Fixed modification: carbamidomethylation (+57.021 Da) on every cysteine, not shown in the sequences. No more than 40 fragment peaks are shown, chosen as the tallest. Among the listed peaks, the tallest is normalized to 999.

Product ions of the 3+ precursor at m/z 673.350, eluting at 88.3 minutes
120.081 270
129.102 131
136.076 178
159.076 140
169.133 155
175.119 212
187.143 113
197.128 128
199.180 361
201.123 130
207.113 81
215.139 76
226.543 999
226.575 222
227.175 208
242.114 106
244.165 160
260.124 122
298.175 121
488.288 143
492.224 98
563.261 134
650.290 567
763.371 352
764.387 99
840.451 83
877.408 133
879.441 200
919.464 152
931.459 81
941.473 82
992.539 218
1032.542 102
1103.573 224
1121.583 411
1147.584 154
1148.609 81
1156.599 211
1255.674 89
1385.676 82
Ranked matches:
1. TGTIFITHDLGVISAMADR (confidence 70%)
2. TGTLFITHDLGVISAMADR (confidence 25%)
Observed mass: 2017.028 Da
Fragment annotation (best match):
ion	m/z
imm. F	120.08
b(2)	159.08
y(1)	175.12
b(3)-H2O	242.11
b(3)	260.12
y(4)	492.22
y(5)	563.26
y(6)	650.29
y(7)	763.37
y(9)	919.46
y(10)	1032.54
y(11)	1147.58
b(11)	1156.60
b(12)	1255.67
y(13)	1385.68

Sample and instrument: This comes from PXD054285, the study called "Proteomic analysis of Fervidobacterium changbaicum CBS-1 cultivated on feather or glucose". Biological source: Fervidobacterium changbaicum. Sample conditions: strain: CBS-1; genome: CP026721. The peptides come from proteins digested with trypsin. The mass spectrometer used for acquisition was Orbitrap Exploris 480.